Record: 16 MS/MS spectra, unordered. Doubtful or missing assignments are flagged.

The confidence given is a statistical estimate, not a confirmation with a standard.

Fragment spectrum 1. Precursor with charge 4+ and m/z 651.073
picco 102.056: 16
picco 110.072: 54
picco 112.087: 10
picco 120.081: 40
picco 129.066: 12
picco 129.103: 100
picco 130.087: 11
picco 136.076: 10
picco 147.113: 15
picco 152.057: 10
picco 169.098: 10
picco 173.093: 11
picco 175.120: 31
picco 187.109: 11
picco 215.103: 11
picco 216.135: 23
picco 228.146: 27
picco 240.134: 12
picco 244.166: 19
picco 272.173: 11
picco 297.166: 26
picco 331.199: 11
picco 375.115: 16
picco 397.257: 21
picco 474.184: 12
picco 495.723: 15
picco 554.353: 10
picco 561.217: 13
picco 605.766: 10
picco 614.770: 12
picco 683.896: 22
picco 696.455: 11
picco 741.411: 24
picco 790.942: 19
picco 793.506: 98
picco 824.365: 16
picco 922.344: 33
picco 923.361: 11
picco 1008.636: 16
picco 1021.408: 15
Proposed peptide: RAS[+79.9663]PSGNDGVVDGSDVSKPPAKKPR
Chance of being right: 95%
Other contenders: none found
Ion assignments: 112.087 -> immonium R-NH3, 169.098 -> internal PA, 175.120 -> y1, 187.109 -> internal VS, 215.103 -> internal VD, 216.135 -> internal SK, 228.146 -> b2, 272.173 -> y2, 297.166 -> b3-H3PO4, 375.115 -> internal DGSD, 397.257 -> y7(2+), 474.184 -> b4-H2O, 554.353 -> y10(2+), 561.217 -> b5-H2O, 683.896 -> y13(2+), 696.455 -> y6, 741.411 -> y14(2+), 790.942 -> y15(2+), 793.506 -> y7, 824.365 -> b9-H3PO4, 922.344 -> b9, 1008.636 -> y9, 1021.408 -> b10

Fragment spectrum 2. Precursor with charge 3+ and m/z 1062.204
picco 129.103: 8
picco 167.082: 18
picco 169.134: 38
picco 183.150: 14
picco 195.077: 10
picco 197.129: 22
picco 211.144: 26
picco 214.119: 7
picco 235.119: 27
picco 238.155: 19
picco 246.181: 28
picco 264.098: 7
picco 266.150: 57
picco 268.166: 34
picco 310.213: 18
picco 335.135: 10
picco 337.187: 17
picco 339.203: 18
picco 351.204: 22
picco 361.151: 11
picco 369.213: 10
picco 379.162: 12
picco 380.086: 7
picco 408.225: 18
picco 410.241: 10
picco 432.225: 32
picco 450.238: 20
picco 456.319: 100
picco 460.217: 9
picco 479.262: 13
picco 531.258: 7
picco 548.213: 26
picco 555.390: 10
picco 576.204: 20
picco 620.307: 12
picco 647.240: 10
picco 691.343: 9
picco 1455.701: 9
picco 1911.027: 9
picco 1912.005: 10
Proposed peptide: ETS[+79.9663]PVAAAPVATVPHTFSPDDFVNVVPIVK
Chance of being right: 55%
Other contenders: ET[+79.9663]SPVAAAPVATVPHTFSPDDFVNVVPIVK, 5%
Ion assignments (top candidate): 129.103 -> y1-H2O, 214.119 -> internal AAA, 246.181 -> y2, 268.166 -> internal PVA, 310.213 -> internal VPI, 339.203 -> internal PVAA, 369.213 -> internal PVAT, 380.086 -> b3-H2O, 410.241 -> internal NVVP, 456.319 -> y4, 555.390 -> y5, 576.204 -> b5-H2O, 647.240 -> b6-H2O, 1911.027 -> y17

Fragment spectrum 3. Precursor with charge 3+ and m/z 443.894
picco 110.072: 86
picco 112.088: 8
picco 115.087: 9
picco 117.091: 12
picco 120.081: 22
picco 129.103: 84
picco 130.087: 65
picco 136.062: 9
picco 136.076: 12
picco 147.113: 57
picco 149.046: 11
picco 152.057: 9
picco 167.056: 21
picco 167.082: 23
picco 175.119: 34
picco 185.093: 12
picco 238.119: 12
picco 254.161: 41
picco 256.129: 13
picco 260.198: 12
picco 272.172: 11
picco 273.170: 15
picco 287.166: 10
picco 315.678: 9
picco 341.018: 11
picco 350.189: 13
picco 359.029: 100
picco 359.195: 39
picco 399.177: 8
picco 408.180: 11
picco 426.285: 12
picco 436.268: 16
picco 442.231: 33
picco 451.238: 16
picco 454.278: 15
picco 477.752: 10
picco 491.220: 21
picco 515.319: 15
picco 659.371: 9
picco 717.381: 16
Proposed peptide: RPS[+79.9663]LHGSPSALK
Chance of being right: 95%
Other contenders: none found
Ion assignments: 110.072 -> immonium H, 112.088 -> immonium R-NH3, 129.103 -> y1-H2O, 130.087 -> y1-NH3, 147.113 -> y1, 167.082 -> internal SP-H2O, 185.093 -> internal SP, 238.119 -> internal PSA-H2O, 254.161 -> b2, 256.129 -> internal PSA, 260.198 -> y2, 287.166 -> b5-H3PO4(2+), 315.678 -> b6-H3PO4(2+), 359.195 -> b7-H3PO4(2+), 399.177 -> b7-H2O(2+), 408.180 -> b7(2+), 436.268 -> b4-H3PO4, 451.238 -> b9-H3PO4(2+), 491.220 -> b9-H2O(2+), 515.319 -> y5, 659.371 -> y7, 717.381 -> b7-H3PO4

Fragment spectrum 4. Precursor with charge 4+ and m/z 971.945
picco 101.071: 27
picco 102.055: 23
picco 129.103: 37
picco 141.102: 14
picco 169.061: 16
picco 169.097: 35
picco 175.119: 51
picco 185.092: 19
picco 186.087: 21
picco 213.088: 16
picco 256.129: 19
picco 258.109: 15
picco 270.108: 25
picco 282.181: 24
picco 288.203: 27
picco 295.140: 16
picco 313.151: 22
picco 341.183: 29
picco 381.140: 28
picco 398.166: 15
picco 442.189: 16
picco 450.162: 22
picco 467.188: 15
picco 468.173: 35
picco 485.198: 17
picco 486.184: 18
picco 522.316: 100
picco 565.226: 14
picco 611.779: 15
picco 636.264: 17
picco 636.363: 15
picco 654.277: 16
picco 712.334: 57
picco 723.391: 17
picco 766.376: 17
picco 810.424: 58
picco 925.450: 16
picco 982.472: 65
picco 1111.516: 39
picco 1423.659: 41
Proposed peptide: QGTESPALATSST[+79.9663]PDKPASLAAGNEPSQEGDSSNPHIR
Chance of being right: 35%
Other contenders: QGTESPALATSSTPDKPAS[+79.9663]LAAGNEPSQEGDSSNPHIR, 20%; QGTESPALATSS[+79.9663]TPDKPASLAAGNEPSQEGDSSNPHIR, 15%; QGTESPALATS[+79.9663]STPDKPASLAAGNEPSQEGDSSNPHIR, 15%
Ion assignments (top candidate): 101.071 -> a1, 102.055 -> immonium E, 141.102 -> internal PA-CO, 169.061 -> b2-NH3, 169.097 -> internal PA, 175.119 -> y1, 185.092 -> internal SP, 186.087 -> b2, 213.088 -> internal PD, 256.129 -> internal SPA, 258.109 -> internal QE, 270.108 -> b3-NH3, 282.181 -> internal PAL, 288.203 -> y2, 295.140 -> internal PSQ-H2O, 313.151 -> internal PSQ, 341.183 -> internal PDK, 398.166 -> b4-H2O, 485.198 -> b5-H2O, 486.184 -> b5-NH3, 522.316 -> y4, 611.779 -> y11-NH3(2+), 636.363 -> y5, 654.277 -> b7-NH3, 712.334 -> y13(2+), 723.391 -> y6, 766.376 -> b8-H2O, 810.424 -> y7, 925.450 -> y8, 982.472 -> y9, 1111.516 -> y10, 1423.659 -> y13

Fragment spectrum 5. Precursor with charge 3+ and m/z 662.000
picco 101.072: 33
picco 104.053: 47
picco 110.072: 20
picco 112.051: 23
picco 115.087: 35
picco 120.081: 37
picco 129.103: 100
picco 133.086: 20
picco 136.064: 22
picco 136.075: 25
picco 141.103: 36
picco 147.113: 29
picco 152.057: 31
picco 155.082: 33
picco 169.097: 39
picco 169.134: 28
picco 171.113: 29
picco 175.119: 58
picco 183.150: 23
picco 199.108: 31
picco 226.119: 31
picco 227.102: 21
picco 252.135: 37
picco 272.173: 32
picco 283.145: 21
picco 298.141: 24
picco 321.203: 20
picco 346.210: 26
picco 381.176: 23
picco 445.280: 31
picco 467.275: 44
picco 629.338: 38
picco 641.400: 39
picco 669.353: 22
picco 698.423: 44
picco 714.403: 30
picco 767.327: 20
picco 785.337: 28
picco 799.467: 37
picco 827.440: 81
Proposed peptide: KTSTS[+79.9663]SLPATMTGPVVQAK
Chance of being right: 25%
Other contenders: KTS[+79.9663]TSSLPATMTGPVVQAK, 20%; KTSTSS[+79.9663]LPATMTGPVVQAK, 20%; KTST[+79.9663]SSLPATMTGPVVQAK, 10%
Ion assignments (top candidate): 101.072 -> immonium Q, 104.053 -> immonium M, 129.103 -> y1-H2O, 147.113 -> y1, 321.203 -> y6(2+), 346.210 -> y3, 445.280 -> y4, 629.338 -> prec-H3PO4(3+), 641.400 -> y6, 698.423 -> y7, 767.327 -> b7-H2O, 785.337 -> b7, 799.467 -> y8

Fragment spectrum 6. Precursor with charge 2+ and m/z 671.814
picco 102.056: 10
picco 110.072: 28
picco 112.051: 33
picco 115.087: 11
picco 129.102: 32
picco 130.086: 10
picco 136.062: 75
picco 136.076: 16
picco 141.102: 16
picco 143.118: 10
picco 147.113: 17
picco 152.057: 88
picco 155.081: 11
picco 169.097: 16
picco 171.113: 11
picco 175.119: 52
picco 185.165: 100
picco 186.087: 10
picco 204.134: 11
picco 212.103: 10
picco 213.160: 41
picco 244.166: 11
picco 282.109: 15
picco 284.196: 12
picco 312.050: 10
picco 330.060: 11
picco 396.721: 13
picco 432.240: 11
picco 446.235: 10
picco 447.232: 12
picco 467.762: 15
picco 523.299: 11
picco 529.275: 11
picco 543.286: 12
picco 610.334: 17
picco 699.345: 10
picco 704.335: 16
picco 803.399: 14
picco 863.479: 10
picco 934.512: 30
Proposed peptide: VIAAS[+79.9663]ISHS[+79.9663]LGK
Chance of being right: 55%
Other contenders: VIAAS[+79.9663]IS[+79.9663]HSLGK, 40%
Ion assignments (top candidate): 110.072 -> immonium H, 129.102 -> y1-H2O, 130.086 -> y1-NH3, 147.113 -> y1, 185.165 -> a2, 204.134 -> y2, 213.160 -> b2, 284.196 -> b3, 523.299 -> y5-H3PO4, 610.334 -> y6-H3PO4, 704.335 -> b7-H2O

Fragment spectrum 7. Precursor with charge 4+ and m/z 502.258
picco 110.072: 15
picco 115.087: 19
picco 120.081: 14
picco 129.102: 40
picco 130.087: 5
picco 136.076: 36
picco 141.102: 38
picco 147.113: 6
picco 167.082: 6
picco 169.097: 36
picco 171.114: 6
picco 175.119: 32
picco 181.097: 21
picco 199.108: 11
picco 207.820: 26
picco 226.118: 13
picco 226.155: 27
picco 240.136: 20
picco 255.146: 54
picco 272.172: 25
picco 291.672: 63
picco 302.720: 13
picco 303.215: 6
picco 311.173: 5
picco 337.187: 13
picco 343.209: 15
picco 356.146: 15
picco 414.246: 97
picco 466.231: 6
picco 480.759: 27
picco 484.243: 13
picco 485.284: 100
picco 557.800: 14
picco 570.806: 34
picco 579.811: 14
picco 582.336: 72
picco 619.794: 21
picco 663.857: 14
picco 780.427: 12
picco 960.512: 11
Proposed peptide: KPEEPKAPT[+79.9663]PTPAPAAAPR
Chance of being right: 95%
Other contenders: KPEEPKAPTPT[+79.9663]PAPAAAPR, 5%
Ion assignments (top candidate): 169.097 -> b3-H2O(2+), 171.114 -> internal PT-CO, 175.119 -> y1, 181.097 -> internal PT-H2O, 199.108 -> internal PT, 226.155 -> b2, 240.136 -> internal APA, 255.146 -> y2-NH3, 272.172 -> y2, 291.672 -> y6(2+), 311.173 -> internal APAA, 337.187 -> b3-H2O, 343.209 -> y3, 356.146 -> internal PEE, 414.246 -> y4, 466.231 -> b4-H2O, 480.759 -> b9-H3PO4(2+), 484.243 -> b4, 485.284 -> y5, 579.811 -> b11-H3PO4(2+), 582.336 -> y6, 619.794 -> b11-H2O(2+), 663.857 -> b13-H3PO4(2+), 780.427 -> b7, 960.512 -> b9-H3PO4

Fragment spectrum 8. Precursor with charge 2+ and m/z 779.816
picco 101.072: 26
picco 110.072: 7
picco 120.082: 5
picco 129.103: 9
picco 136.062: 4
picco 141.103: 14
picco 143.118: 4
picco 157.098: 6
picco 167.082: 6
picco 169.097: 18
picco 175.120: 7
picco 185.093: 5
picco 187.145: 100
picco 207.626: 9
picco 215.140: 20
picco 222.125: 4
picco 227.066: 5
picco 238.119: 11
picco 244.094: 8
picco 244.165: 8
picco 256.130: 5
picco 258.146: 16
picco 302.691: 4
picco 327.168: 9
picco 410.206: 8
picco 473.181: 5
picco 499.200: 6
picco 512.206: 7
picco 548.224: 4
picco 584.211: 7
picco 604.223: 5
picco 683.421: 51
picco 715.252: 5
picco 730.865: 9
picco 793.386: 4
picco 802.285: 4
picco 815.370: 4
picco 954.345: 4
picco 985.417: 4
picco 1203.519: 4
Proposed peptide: TLQDYGHMSTS[+79.9663]PAA
Chance of being right: 70%
Other contenders: TLQDYGHMS[+79.9663]TSPAA, 15%
Ion assignments (top candidate): 101.072 -> immonium Q, 110.072 -> immonium H, 187.145 -> a2, 215.140 -> b2, 258.146 -> y3, 327.168 -> y4-H3PO4, 473.181 -> internal DYGH, 815.370 -> b7, 1203.519 -> b11-H3PO4

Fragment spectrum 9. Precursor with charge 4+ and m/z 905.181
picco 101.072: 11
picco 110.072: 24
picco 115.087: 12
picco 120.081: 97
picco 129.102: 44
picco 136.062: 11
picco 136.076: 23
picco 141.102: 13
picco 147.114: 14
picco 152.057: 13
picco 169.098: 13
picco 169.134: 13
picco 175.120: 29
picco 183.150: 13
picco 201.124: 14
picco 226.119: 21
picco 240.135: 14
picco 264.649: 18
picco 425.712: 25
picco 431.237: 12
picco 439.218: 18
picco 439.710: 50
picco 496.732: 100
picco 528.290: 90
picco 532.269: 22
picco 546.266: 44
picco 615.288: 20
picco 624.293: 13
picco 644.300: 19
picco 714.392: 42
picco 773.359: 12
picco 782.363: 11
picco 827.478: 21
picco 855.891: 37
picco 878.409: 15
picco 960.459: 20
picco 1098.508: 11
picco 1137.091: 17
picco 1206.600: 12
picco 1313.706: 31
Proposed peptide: DSRPTSPHNVSS[+79.9663]PVTYRPMDPQNFLSVPGAAGR
Chance of being right: 75%
Other contenders: DSRPTSPHNVS[+79.9663]SPVTYRPMDPQNFLSVPGAAGR, 10%
Ion assignments (top candidate): 101.072 -> immonium Q, 110.072 -> immonium H, 120.081 -> immonium F, 136.076 -> immonium Y, 175.120 -> y1, 201.124 -> internal VT, 226.119 -> internal PQ, 264.649 -> y6(2+), 431.237 -> y5, 439.710 -> b8(2+), 496.732 -> b9(2+), 528.290 -> y6, 546.266 -> b10(2+), 624.293 -> b12-H3PO4(2+), 644.300 -> b6, 714.392 -> y8, 827.478 -> y9, 878.409 -> b8, 1137.091 -> y21(2+), 1313.706 -> y13

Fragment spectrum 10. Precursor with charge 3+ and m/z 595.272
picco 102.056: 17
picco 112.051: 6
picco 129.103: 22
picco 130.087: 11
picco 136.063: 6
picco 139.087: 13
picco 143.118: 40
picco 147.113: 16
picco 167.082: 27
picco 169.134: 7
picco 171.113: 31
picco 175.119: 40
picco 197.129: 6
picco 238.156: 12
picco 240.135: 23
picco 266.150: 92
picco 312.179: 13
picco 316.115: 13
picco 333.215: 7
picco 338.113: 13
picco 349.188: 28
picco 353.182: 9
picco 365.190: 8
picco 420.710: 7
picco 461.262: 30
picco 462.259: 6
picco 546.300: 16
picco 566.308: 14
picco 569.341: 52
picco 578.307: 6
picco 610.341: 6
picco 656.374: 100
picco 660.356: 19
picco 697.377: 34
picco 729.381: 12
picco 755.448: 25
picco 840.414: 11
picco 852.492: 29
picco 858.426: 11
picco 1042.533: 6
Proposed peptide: VASADEAALES[+79.9663]PTESVK
Chance of being right: 98%
Other contenders: none found
Ion assignments: 102.056 -> immonium E, 129.103 -> y1-H2O, 130.087 -> y1-NH3, 143.118 -> a2, 147.113 -> y1, 171.113 -> b2, 240.135 -> b3-H2O, 316.115 -> internal ADE, 333.215 -> y3, 365.190 -> y7-H3PO4(2+), 462.259 -> y4, 660.356 -> y6, 729.381 -> y7-H3PO4, 858.426 -> y8-H3PO4, 1042.533 -> y10-H3PO4

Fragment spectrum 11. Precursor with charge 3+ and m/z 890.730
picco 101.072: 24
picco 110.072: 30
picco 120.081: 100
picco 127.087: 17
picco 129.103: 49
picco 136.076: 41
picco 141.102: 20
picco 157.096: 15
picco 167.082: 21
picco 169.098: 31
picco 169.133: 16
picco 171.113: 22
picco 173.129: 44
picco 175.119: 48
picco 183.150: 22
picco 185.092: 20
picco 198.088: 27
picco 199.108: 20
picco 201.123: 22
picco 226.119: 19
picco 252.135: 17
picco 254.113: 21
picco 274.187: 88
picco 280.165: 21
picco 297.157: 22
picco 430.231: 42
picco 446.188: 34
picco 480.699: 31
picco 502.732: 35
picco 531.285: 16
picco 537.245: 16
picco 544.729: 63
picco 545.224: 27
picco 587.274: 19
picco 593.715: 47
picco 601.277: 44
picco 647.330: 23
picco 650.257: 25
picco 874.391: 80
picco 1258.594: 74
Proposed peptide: AGS[+79.9663]PGSHSSSHNLLPSSLPSGDEDVR
Chance of being right: 55%
Other contenders: AGSPGS[+79.9663]HSSSHNLLPSSLPSGDEDVR, 10%; AGSPGSHSSS[+79.9663]HNLLPSSLPSGDEDVR, 10%; AGSPGSHSS[+79.9663]SHNLLPSSLPSGDEDVR, 10%
Ion assignments (top candidate): 101.072 -> a2, 110.072 -> immonium H, 157.096 -> internal PS-CO, 167.082 -> internal PS-H2O, 173.129 -> internal SL-CO, 175.119 -> y1, 185.092 -> internal PS, 198.088 -> b3-H3PO4, 201.123 -> internal SL, 274.187 -> y2, 544.729 -> b12-H3PO4(2+), 593.715 -> b12(2+), 601.277 -> b13-H3PO4(2+), 650.257 -> b13(2+), 874.391 -> y8, 1258.594 -> y12

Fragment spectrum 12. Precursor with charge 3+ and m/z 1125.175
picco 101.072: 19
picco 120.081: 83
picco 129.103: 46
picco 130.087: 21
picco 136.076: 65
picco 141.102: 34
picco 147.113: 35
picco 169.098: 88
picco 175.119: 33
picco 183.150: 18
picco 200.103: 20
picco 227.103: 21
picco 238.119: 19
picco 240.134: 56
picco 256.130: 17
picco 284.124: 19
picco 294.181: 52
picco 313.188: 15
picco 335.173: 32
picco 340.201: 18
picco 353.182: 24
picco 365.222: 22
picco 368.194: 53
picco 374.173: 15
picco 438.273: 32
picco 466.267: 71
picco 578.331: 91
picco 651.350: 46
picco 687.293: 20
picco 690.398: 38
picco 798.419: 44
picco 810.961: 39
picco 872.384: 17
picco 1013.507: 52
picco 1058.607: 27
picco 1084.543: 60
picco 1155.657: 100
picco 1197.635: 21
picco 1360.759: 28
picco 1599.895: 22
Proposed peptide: APS[+79.9663]GNM[+15.9949]FGQYGNFINDPAAQLASQFGQTAFK
Chance of being right: 50%
Other contenders: APSGNM[+15.9949]FGQY[+79.9663]GNFINDPAAQLASQFGQTAFK, 35%
Ion assignments (top candidate): 101.072 -> immonium Q, 120.081 -> immonium F, 129.103 -> y1-H2O, 130.087 -> y1-NH3, 136.076 -> immonium Y, 141.102 -> a2, 147.113 -> y1, 169.098 -> b2, 200.103 -> internal AQ, 238.119 -> b3-H3PO4, 240.134 -> internal PAA, 284.124 -> internal DPA, 294.181 -> y2, 313.188 -> internal AQL, 365.222 -> y3, 368.194 -> internal PAAQ, 466.267 -> y4, 651.350 -> y6, 798.419 -> y7, 1013.507 -> y9, 1084.543 -> y10, 1197.635 -> y11

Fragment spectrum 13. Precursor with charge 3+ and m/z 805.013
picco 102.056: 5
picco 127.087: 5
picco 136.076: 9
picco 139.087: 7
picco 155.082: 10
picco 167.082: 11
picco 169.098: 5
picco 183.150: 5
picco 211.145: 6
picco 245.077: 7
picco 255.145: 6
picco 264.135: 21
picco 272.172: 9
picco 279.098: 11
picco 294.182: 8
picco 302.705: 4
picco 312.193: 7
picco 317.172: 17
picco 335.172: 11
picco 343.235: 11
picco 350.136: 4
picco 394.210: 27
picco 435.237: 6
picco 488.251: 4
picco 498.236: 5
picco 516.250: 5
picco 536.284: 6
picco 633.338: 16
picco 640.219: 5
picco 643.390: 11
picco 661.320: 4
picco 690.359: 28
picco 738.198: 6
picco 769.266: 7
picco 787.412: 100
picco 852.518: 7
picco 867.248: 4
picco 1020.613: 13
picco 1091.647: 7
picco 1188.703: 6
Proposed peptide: YDAPLTPS[+79.9663]DAGDDEVPGPTYPR
Chance of being right: 70%
Other contenders: YDAPLT[+79.9663]PSDAGDDEVPGPTYPR, 20%
Ion assignments (top candidate): 102.056 -> immonium E, 127.087 -> internal PG-CO, 136.076 -> immonium Y, 155.082 -> internal PG, 169.098 -> internal AP, 183.150 -> internal PL-CO, 211.145 -> internal PL, 245.077 -> internal DE, 255.145 -> y2-NH3, 272.172 -> y2, 279.098 -> b2, 294.182 -> internal PLT-H2O, 312.193 -> internal PLT, 317.172 -> y5(2+), 350.136 -> b3, 394.210 -> y7(2+), 435.237 -> y3, 516.250 -> internal PGPTY, 536.284 -> y4, 633.338 -> y5, 661.320 -> b6, 690.359 -> y6, 787.412 -> y7

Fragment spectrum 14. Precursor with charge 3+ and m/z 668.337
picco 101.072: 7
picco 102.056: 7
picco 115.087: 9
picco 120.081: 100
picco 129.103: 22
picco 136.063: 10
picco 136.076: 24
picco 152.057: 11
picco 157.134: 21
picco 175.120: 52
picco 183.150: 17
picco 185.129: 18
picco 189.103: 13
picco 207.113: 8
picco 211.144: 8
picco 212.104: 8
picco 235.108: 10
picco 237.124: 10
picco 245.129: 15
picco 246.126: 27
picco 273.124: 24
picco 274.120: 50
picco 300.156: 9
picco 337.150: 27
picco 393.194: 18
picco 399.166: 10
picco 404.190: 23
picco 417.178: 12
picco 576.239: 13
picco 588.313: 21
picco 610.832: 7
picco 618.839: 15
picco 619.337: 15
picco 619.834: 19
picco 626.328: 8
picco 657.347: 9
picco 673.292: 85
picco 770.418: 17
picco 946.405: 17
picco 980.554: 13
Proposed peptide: LADPNKTNAPLLS[+79.9663]PQTSR
Chance of being right: 90%
Other contenders: none found
Ion assignments: 101.072 -> immonium Q, 157.134 -> a2, 175.120 -> y1, 185.129 -> b2, 237.124 -> y4-H2O(2+), 245.129 -> y2-NH3, 300.156 -> b3, 588.313 -> y5, 626.328 -> internal PNKTNA, 770.418 -> y7-H3PO4, 980.554 -> y9-H3PO4

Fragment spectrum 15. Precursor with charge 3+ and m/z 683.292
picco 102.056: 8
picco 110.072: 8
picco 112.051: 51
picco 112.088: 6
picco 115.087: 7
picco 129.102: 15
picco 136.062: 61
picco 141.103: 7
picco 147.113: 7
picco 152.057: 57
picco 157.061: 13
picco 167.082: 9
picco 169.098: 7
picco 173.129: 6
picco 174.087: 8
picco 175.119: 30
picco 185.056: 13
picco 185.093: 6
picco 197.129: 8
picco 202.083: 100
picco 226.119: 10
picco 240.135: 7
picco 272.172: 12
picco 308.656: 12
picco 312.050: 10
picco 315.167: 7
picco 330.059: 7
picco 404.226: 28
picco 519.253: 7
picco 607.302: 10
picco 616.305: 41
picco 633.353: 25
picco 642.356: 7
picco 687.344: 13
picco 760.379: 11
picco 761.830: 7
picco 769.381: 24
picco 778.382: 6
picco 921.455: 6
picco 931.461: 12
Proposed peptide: SNLPQRSS[+79.9663]S[+79.9663]PFAPDTQR
Chance of being right: 50%
Other contenders: SNLPQRS[+79.9663]SS[+79.9663]PFAPDTQR, 40%; SNLPQRS[+79.9663]S[+79.9663]SPFAPDTQR, 5%
Ion assignments (top candidate): 112.088 -> immonium R-NH3, 174.087 -> a2, 175.119 -> y1, 185.056 -> b2-NH3, 202.083 -> b2, 308.656 -> y5(2+), 315.167 -> b3, 404.226 -> y3, 519.253 -> y4, 616.305 -> y5, 687.344 -> y6, 931.461 -> y8

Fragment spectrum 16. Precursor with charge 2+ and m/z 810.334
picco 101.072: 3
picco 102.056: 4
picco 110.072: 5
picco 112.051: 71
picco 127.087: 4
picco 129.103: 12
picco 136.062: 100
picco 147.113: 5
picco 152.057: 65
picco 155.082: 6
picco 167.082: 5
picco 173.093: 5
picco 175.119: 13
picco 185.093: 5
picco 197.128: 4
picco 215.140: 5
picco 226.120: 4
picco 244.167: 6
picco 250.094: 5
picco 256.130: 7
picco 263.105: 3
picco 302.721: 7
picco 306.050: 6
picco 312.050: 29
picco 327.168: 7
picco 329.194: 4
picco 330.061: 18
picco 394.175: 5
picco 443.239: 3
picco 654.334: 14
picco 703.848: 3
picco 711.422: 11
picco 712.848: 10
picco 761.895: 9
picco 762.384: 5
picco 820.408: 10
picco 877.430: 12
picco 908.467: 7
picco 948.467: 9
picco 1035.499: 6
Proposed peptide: SNGPMSAGPS[+79.9663]PNGGPGR
Chance of being right: 90%
Other contenders: none found
Ion assignments: 175.119 -> y1, 329.194 -> y3, 443.239 -> y5, 654.334 -> y7, 820.408 -> y9-H3PO4, 877.430 -> y10-H3PO4, 948.467 -> y11-H3PO4, 1035.499 -> y12-H3PO4

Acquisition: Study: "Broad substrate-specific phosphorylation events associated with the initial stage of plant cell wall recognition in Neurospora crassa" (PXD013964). The biological material was derived from Neurospora crassa. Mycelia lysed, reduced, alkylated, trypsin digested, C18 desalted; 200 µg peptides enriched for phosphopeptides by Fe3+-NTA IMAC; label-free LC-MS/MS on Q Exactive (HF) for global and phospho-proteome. Proteins were subjected to digestion with trypsin.